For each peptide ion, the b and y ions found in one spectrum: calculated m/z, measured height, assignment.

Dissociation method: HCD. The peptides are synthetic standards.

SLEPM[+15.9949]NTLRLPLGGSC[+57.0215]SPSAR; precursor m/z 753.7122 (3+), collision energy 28
    175.119  46 "y1"
    201.123  446 "b2"
    330.166  92 "b3"
    339.155  15 "y6++"
    430.241  108 "y4"
    517.273  92 "y5"
    529.769  15 "b9++"
    544.761  123 "y11++"
    586.311  15 "b10++"
    601.303  31 "y12++"
    634.837  15 "b11++"
    677.304  77 "y6"
    679.354  123 "y13++"
    735.896  154 "y14++"
    764.336  46 "y7"
    786.420  154 "y15++"
    821.357  92 "y8"
    843.441  415 "y16++"
    871.932  15 "b16++"
    878.378  338 "y9"
    916.959  139 "y17++"
    965.485  1000 "y18++"
    991.463  92 "y10"
    1030.007  169 "y19++"
    1088.515  185 "y11"
    1171.614  31 "b10"
    1201.599  15 "y12"

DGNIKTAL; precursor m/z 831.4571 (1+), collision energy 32
    173.056  40 "b2"
    287.099  1000 "b3"
    400.183  480 "b4"
    432.282  450 "y4"
    528.278  120 "b5"
    545.366  40 "y5"
    629.325  350 "b6"
    700.362  210 "b7"
    716.430  60 "y7"

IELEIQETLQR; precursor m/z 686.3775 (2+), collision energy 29
    175.119  70 "y1"
    243.134  1000 "b2"
    303.178  60 "y2"
    356.218  270 "b3"
    416.262  100 "y3"
    485.261  210 "b4"
    517.309  180 "y4"
    565.314  70 "y9++"
    646.352  260 "y5"
    774.410  780 "y6"
    887.495  710 "y7"
    1016.537  540 "y8"
    1129.621  740 "y9"
    1258.664  70 "y10"

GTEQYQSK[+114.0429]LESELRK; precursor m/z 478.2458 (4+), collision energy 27
    147.113  50 "y1"
    159.076  310 "b2"
    208.653  50 "y3++"
    288.119  20 "b3"
    303.214  40 "y2"
    316.690  170 "y5++"
    372.884  20 "y8+++"
    381.211  90 "y6++"
    401.895  110 "y9+++"
    416.178  40 "b4"
    416.298  120 "y3"
    437.753  270 "y7++"
    444.581  30 "y10+++"
    498.935  240 "y11+++"
    541.621  70 "y12+++"
    545.341  110 "y4"
    558.822  240 "y8++"
    584.636  70 "y13+++"
    602.338  1000 "y9++"
    632.373  350 "y5"
    666.367  240 "y10++"
    747.899  470 "y11++"
    761.415  230 "y6"
    811.928  20 "y12++"
    874.499  100 "y7"
    1203.669  20 "y9"

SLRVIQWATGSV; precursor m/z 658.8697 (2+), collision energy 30
    118.086  220 "y1"
    201.123  10 "b2"
    205.118  710 "y2"
    262.140  250 "y3"
    349.221  60 "b6++"
    357.224  110 "b3"
    363.187  340 "y4"
    434.225  120 "y5"
    442.261  230 "b7++"
    456.293  90 "b4"
    477.780  240 "b8++"
    528.303  210 "b9++"
    556.814  80 "b10++"
    569.377  390 "b5"
    600.330  60 "b11++"
    620.304  100 "y6"
    697.436  910 "b6"
    748.362  30 "y7"
    883.515  580 "b7"
    954.552  1000 "b8"
    1055.600  430 "b9"
    1112.621  280 "b10"
    1116.616  20 "y10"
    1199.653  90 "b11"

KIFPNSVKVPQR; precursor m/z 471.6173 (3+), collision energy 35
    175.119  221 "y1"
    200.619  70 "y3++"
    242.186  47 "b2"
    303.178  35 "y2"
    314.200  58 "y5++"
    389.255  70 "b3"
    400.230  1000 "y3"
    407.251  47 "y7++"
    464.272  116 "y8++"
    486.307  23 "b4"
    499.299  465 "y4"
    512.799  930 "y9++"
    586.333  570 "y10++"
    600.350  47 "b5"
    627.394  581 "y5"
    642.875  70 "y11++"
    687.382  70 "b6"
    726.462  105 "y6"
    786.451  58 "b7"
    813.494  128 "y7"
    927.537  105 "y8"
    1024.590  128 "y9"

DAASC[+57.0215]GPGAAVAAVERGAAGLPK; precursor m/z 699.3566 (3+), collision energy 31
    147.113  100 "y1"
    187.071  590 "b2"
    244.166  640 "y2"
    258.108  390 "b3"
    345.140  130 "b4"
    414.271  50 "y4"
    570.330  70 "y12++"
    619.864  80 "y13++"
    655.383  240 "y14++"
    690.902  90 "y15++"
    719.412  130 "y16++"
    767.939  690 "y17++"
    796.449  1000 "y18++"
    876.465  470 "y19++"
    898.510  50 "y9"
    919.981  410 "y20++"
    955.499  160 "y21++"
    997.579  40 "y10"
    1068.616  80 "y11"
    1139.653  160 "y12"
    1238.722  70 "y13"
    1309.759  60 "y14"

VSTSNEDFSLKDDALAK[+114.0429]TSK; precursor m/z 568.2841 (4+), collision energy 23
    147.113  40 "y1"
    187.108  310 "b2"
    234.145  50 "y2"
    289.169  20 "y4++"
    324.687  170 "y5++"
    335.193  150 "y3"
    375.187  10 "b4"
    381.229  90 "y6++"
    416.748  50 "y7++"
    464.256  20 "y12+++"
    513.279  60 "y13+++"
    531.775  10 "y9++"
    577.330  320 "y4"
    595.822  50 "y10++"
    618.273  30 "b6"
    632.650  100 "y16+++"
    645.981  30 "b17+++"
    648.367  620 "y5"
    652.364  30 "y11++"
    661.660  240 "y17+++"
    695.343  1000 "y18+++"
    695.880  150 "y12++"
    719.820  120 "b13++"
    724.354  620 "y19+++"
    733.300  60 "b7"
    755.339  260 "b14++"
    761.452  90 "y6"
    769.415  150 "y13++"
    811.881  40 "b15++"
    826.928  170 "y14++"
    891.449  80 "y15++"
    948.471  210 "y16++"
    991.987  170 "y17++"

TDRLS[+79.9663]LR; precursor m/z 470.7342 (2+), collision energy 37
    175.119  1000 "y1"
    217.082  140 "b2"
    288.203  310 "y2"
    373.183  270 "b3"
    486.267  50 "b4"

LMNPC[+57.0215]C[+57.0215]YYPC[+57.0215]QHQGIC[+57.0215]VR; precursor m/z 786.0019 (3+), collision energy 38
    175.119  200 "y1"
    245.132  310 "b2"
    274.187  50 "y2"
    359.175  90 "b3"
    434.218  160 "y3"
    435.224  70 "y7++"
    547.302  60 "y4"
    579.269  90 "y9++"
    604.324  500 "y5"
    627.795  740 "y10++"
    709.327  240 "y11++"
    732.382  420 "y6"
    869.441  460 "y7"
    870.874  70 "y13++"
    950.889  30 "y14++"
    997.500  160 "y8"
    1157.530  110 "y9"
    1254.583  1000 "y10"
    1417.646  170 "y11"

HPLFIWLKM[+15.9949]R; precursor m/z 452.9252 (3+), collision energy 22
    175.119  10 "y1"
    225.628  10 "y3++"
    235.119  70 "b2"
    282.170  30 "y4++"
    322.154  30 "y2"
    375.210  60 "y5++"
    397.721  20 "b6++"
    450.249  140 "y3"
    495.271  50 "b4"
    505.286  50 "y7++"
    561.828  110 "y8++"
    563.333  100 "y4"
    608.355  100 "b5"
    610.355  1000 "y9++"
    749.413  60 "y5"
    794.435  40 "b6"
    862.497  20 "y6"
    907.519  10 "b7"
    1009.565  20 "y7"

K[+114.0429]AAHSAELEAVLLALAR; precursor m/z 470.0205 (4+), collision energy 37
    175.119  230 "y1"
    246.156  130 "y2"
    272.184  30 "y5++"
    305.159  10 "b5++"
    340.677  30 "b6++"
    359.240  340 "y3"
    385.219  20 "b3"
    405.199  300 "b7++"
    430.277  1000 "y4"
    461.741  330 "b8++"
    522.278  40 "b4"
    526.262  510 "b9++"
    543.361  900 "y5"
    561.781  440 "b10++"
    609.310  40 "b5"
    611.315  30 "b11++"
    656.445  390 "y6"
    680.347  90 "b6"
    755.514  20 "y7"
    809.390  350 "b7"
    826.551  20 "y8"
    922.474  190 "b8"
    1051.517  130 "b9"
    1122.554  270 "b10"
    1221.622  50 "b11"

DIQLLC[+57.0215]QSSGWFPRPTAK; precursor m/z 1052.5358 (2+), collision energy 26
    229.118  170 "b2"
    357.177  830 "b3"
    416.250  160 "y4"
    470.261  770 "b4"
    583.345  420 "b5"
    669.404  970 "y6"
    743.376  120 "b6"
    761.367  120 "y13++"
    816.473  570 "y7"
    817.909  160 "y14++"
    871.434  70 "b7"
    874.451  340 "y15++"
    938.480  400 "y16++"
    958.466  110 "b8"
    995.022  220 "y17++"
    1002.552  140 "y8"
    1059.573  280 "y9"
    1102.520  70 "b10"
    1146.605  250 "y10"
    1233.637  430 "y11"
    1288.599  160 "b11"
    1361.696  360 "y12"
    1435.667  160 "b12"
    1521.727  1000 "y13"
    1634.811  310 "y14"
    1688.821  100 "b14"
    1747.895  70 "y15"

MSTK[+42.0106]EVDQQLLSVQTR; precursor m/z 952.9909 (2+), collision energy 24
    175.119  90 "y1"
    276.167  150 "y2"
    404.225  650 "y3"
    490.233  100 "b4"
    503.294  270 "y4"
    590.326  1000 "y5"
    619.276  170 "b5"
    703.410  430 "y6"
    718.344  180 "b6"
    793.431  100 "y13++"
    816.494  320 "y7"
    833.371  130 "b7"
    843.955  130 "y14++"
    887.471  20 "y15++"
    944.552  300 "y8"
    961.430  70 "b8"
    1072.611  240 "y9"
    1089.488  170 "b9"
    1187.638  730 "y10"
    1202.572  210 "b10"
    1286.706  410 "y11"
    1315.656  220 "b11"
    1402.688  60 "b12"
    1415.749  330 "y12"
    1501.757  40 "b13"
    1585.854  20 "y13"